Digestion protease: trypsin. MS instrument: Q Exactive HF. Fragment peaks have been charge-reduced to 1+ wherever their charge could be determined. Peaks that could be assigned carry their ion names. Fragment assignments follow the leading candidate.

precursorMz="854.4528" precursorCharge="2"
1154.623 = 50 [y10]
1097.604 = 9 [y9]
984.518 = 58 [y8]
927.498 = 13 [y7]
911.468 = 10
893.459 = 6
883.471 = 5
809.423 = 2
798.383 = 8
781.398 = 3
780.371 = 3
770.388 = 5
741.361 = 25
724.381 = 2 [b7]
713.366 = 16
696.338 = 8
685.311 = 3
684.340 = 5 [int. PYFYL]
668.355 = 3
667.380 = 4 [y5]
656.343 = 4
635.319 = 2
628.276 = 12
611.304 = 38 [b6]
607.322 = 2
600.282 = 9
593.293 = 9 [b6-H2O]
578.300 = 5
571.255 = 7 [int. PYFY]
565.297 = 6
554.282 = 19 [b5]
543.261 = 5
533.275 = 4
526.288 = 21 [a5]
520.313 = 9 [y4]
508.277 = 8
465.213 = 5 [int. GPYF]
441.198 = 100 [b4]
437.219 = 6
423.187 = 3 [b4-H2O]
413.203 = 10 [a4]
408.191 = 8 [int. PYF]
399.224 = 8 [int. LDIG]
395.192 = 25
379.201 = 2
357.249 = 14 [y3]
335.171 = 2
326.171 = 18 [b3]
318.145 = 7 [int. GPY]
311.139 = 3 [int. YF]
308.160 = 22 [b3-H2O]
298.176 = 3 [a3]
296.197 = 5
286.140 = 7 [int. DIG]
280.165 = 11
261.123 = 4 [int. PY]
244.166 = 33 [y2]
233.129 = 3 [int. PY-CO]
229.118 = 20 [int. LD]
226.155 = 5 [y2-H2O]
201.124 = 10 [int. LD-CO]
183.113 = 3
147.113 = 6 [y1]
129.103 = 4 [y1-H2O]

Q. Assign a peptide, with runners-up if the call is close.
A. (pyro)-QTLDIGIGPYFYLPK [very strong, 99%]

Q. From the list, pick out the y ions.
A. y1, y2, y3, y4, y5, y7, y8, y9 and y10.

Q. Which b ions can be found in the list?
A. b3, b4, b5, b6 and b7.

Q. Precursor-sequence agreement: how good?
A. The computed m/z is 854.4533; the error is therefore -0.5 ppm.

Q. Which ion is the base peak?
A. Peak at m/z 441.198, assigned b4: the first 4 residues (QTLD), charge 1+.